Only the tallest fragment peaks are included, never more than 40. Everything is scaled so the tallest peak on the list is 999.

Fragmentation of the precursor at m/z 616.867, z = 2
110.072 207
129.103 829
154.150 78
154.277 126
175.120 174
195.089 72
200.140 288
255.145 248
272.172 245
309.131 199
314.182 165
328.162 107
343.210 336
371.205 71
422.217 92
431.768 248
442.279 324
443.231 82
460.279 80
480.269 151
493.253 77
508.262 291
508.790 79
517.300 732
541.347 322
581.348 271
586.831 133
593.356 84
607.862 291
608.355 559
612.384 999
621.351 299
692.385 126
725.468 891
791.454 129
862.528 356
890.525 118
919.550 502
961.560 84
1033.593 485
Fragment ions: 175.120 (y1 +R) | 272.172 (y2 +P) | 343.210 (y3 +A) | 442.279 (y4 +V) | 541.347 (y5 +V) | 612.384 (y6 +A) | 725.468 (y7 +L) | 862.528 (y8 +H) | 431.768 (y8++) | 919.550 (y9 +G) | 460.279 (y9++) | 1033.593 (y10 +N) | 517.300 (y10++) | 581.348 (y11++ +K) | 200.140 (b2 +AK) | 314.182 (b3 +N) | 371.205 (b4 +G) | 508.262 (b5 +H) | 621.351 (b6 +L) | 692.385 (b7 +A) | 791.454 (b8 +V) | 890.525 (b9 +V) | 961.560 (b10 +A) | 255.145 (y2-NH3) | 508.790 (y10-NH3++) | 480.269 (a5) | 593.356 (a6) | 607.862 (precursor-H2O++) | 608.355 (precursor-NH3++) | 195.089 (int GH) | 309.131 (int NGH) | 422.217 (int NGHL) | 110.072 (immonium H)
Peptide: AKNGHLAVVAPR
Estimated probability: 0.99
Other candidates: nothing close
Modifications: none | Theoretical neutral mass: 1231.7149 Da | Taxon: Homo sapiens | Precursor neutral mass: 1231.719 Da

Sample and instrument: Organism of origin: Homo sapiens. Experimental condition: strain: HUVEC; material: endothelial cell lysate immunoprecipitate; treatment: VEGF; time: 60 min; method: nanoLC-MS/MS Q Exactive, label-free DDA. Proteins were proteolysed with trypsin. Acquired with HCD fragmentation.